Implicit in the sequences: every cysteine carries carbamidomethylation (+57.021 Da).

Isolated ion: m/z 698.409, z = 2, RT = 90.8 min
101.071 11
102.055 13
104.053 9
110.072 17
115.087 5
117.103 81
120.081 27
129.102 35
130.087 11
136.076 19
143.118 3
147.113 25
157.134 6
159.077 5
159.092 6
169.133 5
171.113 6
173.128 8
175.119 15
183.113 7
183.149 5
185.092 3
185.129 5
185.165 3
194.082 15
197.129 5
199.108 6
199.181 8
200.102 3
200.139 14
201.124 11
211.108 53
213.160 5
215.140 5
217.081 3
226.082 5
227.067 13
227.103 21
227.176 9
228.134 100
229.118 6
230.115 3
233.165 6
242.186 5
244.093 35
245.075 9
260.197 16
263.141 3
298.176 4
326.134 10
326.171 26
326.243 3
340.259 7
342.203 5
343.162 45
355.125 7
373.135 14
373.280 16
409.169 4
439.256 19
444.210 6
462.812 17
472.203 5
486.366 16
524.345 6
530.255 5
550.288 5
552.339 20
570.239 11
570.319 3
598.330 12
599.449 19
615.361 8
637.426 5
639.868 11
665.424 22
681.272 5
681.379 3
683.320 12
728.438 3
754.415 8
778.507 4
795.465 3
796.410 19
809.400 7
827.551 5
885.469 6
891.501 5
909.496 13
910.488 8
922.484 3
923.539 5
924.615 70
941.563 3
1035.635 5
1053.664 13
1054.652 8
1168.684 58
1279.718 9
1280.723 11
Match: VQDEPEVLLLLK
Estimated confidence: low, 50%
Also possible: VQDEPEVLLILK [low, 50%]
Observed mass: 1394.803 Da
Peak labels (first sequence): imm(Q) 101.071, imm(E) 102.055, y1-18 129.102, y1-17 130.087, y1 147.113, int VL-28 185.165, int EP-28 199.108, int LL-28 199.181, a2 200.139, int EV-28 201.124, b2-17 211.108, int VL 213.160, int DE-28 217.081, int DE-18 227.067, int EP 227.103, int LL 227.176, b2 228.134, int EV 229.118, y2-18 242.186, int QD 244.093, int DE 245.075, y2 260.197, b3-17 326.134, int PEV 326.171, int VLL 326.243, int LLL 340.259, int EVL 342.203, b3 343.162, int QDE-18 355.125, int QDE 373.135, y3 373.280, int PEVL 439.256, a4 444.210, y8^2 462.812, b4 472.203, y4 486.366, int PEVLL 552.339, y5 599.449, y11-18^2 639.868, int PEVLLL 665.424, b6-17 681.272, y8 924.615, y9 1053.664, y10 1168.684, y11-17 1279.718, y11-17+i 1280.723

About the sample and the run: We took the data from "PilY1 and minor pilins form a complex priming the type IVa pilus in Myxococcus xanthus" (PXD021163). Species sampled: Myxococcus xanthus DK 1622. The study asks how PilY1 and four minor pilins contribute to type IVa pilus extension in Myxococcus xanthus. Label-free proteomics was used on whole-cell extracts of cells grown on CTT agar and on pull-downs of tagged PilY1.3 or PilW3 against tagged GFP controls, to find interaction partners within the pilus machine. Recorded for this sample: strain: DK1622 derivative. The digesting enzyme was trypsin. MS instrument: Q Exactive.